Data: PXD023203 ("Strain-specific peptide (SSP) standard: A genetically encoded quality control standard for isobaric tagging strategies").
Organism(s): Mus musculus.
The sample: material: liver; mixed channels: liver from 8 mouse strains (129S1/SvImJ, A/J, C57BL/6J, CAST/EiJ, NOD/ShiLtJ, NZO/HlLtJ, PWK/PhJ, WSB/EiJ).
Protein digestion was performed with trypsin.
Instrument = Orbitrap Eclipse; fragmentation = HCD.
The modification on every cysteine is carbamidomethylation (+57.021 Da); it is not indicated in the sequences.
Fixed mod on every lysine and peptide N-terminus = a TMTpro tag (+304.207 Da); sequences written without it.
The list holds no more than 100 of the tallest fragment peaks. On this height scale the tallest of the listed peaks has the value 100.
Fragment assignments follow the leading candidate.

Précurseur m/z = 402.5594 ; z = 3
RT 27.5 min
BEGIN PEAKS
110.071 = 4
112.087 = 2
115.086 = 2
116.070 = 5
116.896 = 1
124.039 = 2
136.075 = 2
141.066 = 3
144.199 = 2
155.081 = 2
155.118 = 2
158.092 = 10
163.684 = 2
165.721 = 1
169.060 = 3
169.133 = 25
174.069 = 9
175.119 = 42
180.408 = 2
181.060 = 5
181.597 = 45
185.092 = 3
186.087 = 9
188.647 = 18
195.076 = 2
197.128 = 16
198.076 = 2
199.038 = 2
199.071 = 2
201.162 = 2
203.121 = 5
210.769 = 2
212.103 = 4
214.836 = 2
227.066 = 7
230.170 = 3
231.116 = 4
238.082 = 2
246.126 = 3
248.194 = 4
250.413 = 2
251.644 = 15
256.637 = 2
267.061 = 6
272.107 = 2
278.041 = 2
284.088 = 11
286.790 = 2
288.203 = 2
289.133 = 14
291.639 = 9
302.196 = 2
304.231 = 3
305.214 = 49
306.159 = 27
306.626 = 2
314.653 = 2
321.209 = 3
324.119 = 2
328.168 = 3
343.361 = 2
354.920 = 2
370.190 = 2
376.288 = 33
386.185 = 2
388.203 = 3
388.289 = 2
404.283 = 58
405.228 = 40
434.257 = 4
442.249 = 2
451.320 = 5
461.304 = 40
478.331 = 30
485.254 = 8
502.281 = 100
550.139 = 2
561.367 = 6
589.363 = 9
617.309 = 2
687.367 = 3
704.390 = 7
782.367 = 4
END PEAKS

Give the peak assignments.
175.119 → y1 +R
306.159 → y2 +M
405.228 → y3 +V
502.281 → y4 +P
251.644 → y4^2
617.309 → y5 +D
404.283 → b1 +V
461.304 → b2 +G
589.363 → b3 +Q
704.390 → b4 +D
158.092 → y1-NH3
289.133 → y2-NH3
388.203 → y3-NH3
485.254 → y4-NH3
687.367 → b4-NH3
376.288 → a1
561.367 → a3
169.133 → internal PV-CO
186.087 → internal GQ
197.128 → internal PV
203.121 → internal VM-CO
231.116 → internal VM
328.168 → internal PVM
112.087 → imm. R-NH3
305.214 → whole tag

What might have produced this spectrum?
VGQDPVMR - 99%

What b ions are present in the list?
b1, b2, b3 and b4.